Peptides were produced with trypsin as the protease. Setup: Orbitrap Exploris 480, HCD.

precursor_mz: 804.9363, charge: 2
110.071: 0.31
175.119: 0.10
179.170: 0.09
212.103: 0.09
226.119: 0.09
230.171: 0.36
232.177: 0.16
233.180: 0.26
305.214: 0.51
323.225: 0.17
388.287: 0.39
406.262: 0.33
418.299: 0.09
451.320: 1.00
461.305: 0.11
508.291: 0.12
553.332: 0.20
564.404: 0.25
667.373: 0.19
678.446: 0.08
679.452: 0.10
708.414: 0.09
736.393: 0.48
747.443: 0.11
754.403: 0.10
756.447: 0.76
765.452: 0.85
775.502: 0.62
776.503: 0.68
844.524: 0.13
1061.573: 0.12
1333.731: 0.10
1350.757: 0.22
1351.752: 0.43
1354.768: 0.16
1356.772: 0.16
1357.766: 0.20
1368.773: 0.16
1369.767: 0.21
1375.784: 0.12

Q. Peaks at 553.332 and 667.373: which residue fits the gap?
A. The spacing comes out at 114.041. That corresponds to asparagine (N), residue mass 114.043.

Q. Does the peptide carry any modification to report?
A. Yes, the peptide has a TMTpro tag on the N-terminus, phosphorylation on S4 and a TMTpro tag on K8.

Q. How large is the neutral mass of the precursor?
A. Take the m/z, subtract 1.00728, multiply what remains by 2, and you get 1607.858 Da.

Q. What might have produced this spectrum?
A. [+304.2071]-TFNS[+79.9663]PNLK[+304.2071]
ID confidence: 99%
Lower-ranked matches: -

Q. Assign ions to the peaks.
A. 451.320 y1+, 564.404 y2+, 678.446 y3+, 775.502 y4+, 406.262 b1+, 553.332 b2+, 667.373 b3+, 844.524 y5-H3PO4+, 736.393 b4-H3PO4+, 305.214 tag ion

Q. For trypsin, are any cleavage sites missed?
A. None were missed.